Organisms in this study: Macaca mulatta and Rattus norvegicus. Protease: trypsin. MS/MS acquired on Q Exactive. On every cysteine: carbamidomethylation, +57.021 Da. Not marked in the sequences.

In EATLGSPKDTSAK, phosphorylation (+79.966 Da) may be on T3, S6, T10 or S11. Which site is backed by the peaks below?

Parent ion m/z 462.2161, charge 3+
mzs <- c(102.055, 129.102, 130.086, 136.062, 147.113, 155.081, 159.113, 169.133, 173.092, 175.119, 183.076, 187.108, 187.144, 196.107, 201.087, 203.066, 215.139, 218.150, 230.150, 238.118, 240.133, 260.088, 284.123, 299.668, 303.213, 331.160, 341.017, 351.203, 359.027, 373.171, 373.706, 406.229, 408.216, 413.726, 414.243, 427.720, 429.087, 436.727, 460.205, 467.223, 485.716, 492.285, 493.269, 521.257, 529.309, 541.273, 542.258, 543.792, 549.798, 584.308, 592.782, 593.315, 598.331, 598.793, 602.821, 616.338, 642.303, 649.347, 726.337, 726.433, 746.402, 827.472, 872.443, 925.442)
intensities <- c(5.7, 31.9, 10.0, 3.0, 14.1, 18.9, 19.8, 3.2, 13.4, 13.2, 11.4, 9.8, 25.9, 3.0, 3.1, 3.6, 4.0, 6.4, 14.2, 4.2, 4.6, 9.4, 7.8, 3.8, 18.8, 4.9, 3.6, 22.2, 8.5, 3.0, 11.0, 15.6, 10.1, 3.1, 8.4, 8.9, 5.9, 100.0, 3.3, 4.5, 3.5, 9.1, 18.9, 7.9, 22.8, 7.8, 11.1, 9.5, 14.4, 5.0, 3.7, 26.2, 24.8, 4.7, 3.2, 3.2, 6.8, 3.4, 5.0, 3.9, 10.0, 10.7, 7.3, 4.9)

A fit to y9^2 at 485.716 and y10^2 at 542.258 is obtained with S6 and not with T3. Ion(s) y7^2 at 373.706, y4 at 406.229 and y7 at 746.402: match for S6, no match for T10. Putting the modification on S6 matches y7^2 at 373.706, y4 at 406.229 and y7 at 746.402; putting it on S11 does not. Site assignment: S6 (EATLGS[+79.9663]PKDTSAK).

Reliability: 99%
Peak assignments:
m/z 102.055: a1
m/z 129.102: y1-H2O
m/z 130.086: y1-NH3
m/z 147.113: y1
m/z 173.092: a2
m/z 183.076: b2-H2O
m/z 187.144: TL-CO internal
m/z 201.087: b2
m/z 215.139: TL internal
m/z 218.150: y2
m/z 284.123: b3-H2O
m/z 373.706: y7^2
m/z 406.229: y4
m/z 408.216: y8-H3PO4^2
m/z 436.727: y9-H3PO4^2
m/z 485.716: y9^2
m/z 493.269: y10-H3PO4^2
m/z 521.257: y5
m/z 542.258: y10^2
m/z 543.792: y11-H3PO4^2
m/z 592.782: y11^2
m/z 649.347: y6
m/z 746.402: y7
m/z 872.443: y9-H3PO4